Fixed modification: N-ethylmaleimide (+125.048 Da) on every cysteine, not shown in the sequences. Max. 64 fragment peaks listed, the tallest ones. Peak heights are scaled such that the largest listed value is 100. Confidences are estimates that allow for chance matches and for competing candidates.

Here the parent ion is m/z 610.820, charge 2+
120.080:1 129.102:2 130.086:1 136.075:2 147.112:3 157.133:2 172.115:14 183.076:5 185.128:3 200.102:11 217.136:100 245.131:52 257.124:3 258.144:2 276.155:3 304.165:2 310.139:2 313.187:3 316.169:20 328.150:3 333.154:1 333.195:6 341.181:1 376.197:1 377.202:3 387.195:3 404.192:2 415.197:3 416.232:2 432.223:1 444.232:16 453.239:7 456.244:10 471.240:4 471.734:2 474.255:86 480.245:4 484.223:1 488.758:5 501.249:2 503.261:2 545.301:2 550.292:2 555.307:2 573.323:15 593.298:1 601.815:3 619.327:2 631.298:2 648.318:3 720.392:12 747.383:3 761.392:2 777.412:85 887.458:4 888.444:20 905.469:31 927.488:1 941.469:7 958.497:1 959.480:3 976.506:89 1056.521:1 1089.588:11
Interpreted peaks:
immonium F 120.080
y1-H2O+ 129.102
y1-NH3+ 130.086
y1+ 147.112
int. LA-CO 157.133
int. LA 185.128
int. AQ 200.102
a2+ 217.136
b2+ 245.131
int. AQG 257.124
y2-H2O+ 258.144
y2+ 276.155
int. GFV 304.165
int. PTE-H2O 310.139
int. LAQ 313.187
b3+ 316.169
int. PTE 328.150
int. QGF 333.154
y3+ 377.202
int. AQGF 404.192
int. QGFV 432.223
y8++ 453.239
y4-H2O+ 456.244
y4+ 474.255
y9-NH3++ 480.245
b5-NH3+ 484.223
y9++ 488.758
b5+ 501.249
y10++ 545.301
y5-H2O+ 555.307
y5+ 573.323
precursor-H2O++ 601.815
b6+ 648.318
y6+ 720.392
b7+ 747.383
y7+ 777.412
y8-H2O+ 887.458
y8-NH3+ 888.444
y8+ 905.469
y9-H2O+ 958.497
y9-NH3+ 959.480
y9+ 976.506
b10-H2O+ 1056.521
y10+ 1089.588
First choice: MLAQGFVPTEK
Reliability: confident
Formula: C55H89N13O16S
Calculated monoisotopic mass: 1219.6271 Da
Bonds covered: 10 of 10
Stretches of unproven order: none

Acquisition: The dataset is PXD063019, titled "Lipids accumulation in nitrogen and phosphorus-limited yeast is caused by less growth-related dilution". Species listed for the study: Yarrowia lipolytica and Rhodotorula toruloides. Experimental condition: strain: IFO0880; material: cells; method: label-free data-dependent acquisition, Orbitrap Fusion Lumos. Digestion was done with trypsin. Fragmentation: HCD.